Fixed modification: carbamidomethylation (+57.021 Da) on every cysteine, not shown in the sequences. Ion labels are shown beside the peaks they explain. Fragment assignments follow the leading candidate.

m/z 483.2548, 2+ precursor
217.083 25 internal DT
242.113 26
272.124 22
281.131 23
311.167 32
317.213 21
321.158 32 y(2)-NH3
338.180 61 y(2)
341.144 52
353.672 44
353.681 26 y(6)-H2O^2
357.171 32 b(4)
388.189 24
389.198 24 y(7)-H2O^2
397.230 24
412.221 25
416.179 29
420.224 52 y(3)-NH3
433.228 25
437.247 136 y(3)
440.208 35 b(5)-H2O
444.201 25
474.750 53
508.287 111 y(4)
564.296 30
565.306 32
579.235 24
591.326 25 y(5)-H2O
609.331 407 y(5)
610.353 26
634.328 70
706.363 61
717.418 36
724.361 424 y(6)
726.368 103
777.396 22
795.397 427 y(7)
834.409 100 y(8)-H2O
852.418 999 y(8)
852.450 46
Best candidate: LGADTAVYR
ID confidence: 99%
Modifications: none | Chemical formula: C42H68N12O14 | Precursor mass error: -2.8 ppm | Share of listed intensity explained: 77% | Bonds covered: 7 of 8 | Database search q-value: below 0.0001 | Protein match: Anthranilate synthase component II/para-aminobenzoate synthase glutamine amidotransferase component II (CCNA_01974, A0A0H3C7W3) | Residues: 22-30 | Taxon: Caulobacter vibrioides | Neutral mass: 964.495 Da | Specificity: one end was not made by the enzyme | Residues whose order the peaks leave open: Y8-R9

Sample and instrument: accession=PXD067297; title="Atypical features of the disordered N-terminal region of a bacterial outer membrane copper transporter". The sample analysed here came from Caulobacter vibrioides NA1000. Proteins were cut into peptides with trypsin. These spectra were measured on timsTOF Pro.